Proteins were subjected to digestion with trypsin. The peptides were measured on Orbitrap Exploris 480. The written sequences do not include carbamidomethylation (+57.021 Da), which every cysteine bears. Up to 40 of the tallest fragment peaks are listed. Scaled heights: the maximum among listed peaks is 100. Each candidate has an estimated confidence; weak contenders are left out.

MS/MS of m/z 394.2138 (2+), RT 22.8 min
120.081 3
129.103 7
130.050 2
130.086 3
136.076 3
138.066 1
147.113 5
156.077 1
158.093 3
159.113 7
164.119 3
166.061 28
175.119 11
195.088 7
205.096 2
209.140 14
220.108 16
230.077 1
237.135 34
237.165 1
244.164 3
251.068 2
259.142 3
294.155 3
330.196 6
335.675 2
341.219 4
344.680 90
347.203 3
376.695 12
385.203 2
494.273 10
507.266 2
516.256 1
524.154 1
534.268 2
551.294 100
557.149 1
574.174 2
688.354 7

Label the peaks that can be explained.
y1 +R: 175.119
y3 +AT: 347.203
y4 +F: 494.273
y5 +G: 551.294
y6 +H: 688.354
y6++: 344.680
b2 +VH: 237.135
b3 +G: 294.155
y1-NH3: 158.093
y2-NH3: 259.142
y5-NH3: 534.268
y6-H2O++: 335.675
a2: 209.140
internal HG: 195.088
internal GF: 205.096
immonium F: 120.081

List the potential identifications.
VHGFATR (99%)

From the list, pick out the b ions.
b2 and b3.